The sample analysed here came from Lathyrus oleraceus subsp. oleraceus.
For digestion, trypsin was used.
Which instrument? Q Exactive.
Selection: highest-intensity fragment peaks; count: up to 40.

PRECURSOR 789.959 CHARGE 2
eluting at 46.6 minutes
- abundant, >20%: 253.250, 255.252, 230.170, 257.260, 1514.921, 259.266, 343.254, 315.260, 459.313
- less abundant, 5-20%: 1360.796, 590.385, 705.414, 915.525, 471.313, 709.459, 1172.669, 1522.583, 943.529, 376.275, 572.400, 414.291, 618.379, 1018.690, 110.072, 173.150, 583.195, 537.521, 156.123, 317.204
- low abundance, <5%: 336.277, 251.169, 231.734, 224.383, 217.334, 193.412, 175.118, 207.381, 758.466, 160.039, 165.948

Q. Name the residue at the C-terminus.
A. It is lysine (K).

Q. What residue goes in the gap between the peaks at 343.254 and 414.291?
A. Here the gap is 71.037, a match for alanine (A) with its residue mass of 71.037.

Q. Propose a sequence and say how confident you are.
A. (+229.16)-IAGFSTHLM(+15.99)K(+229.16) (prob. 99%)

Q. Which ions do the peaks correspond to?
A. {"230.170": "intact tag", "343.254": "b1", "315.260": "a1", "459.313": "y2-CH4SO", "590.385": "a4", "705.414": "b5", "471.313": "b3", "709.459": "y4-CH4SO", "1172.669": "y9-CH4SO", "376.275": "y1", "572.400": "y3-CH4SO", "414.291": "b2", "618.379": "b4", "110.072": "H immonium"}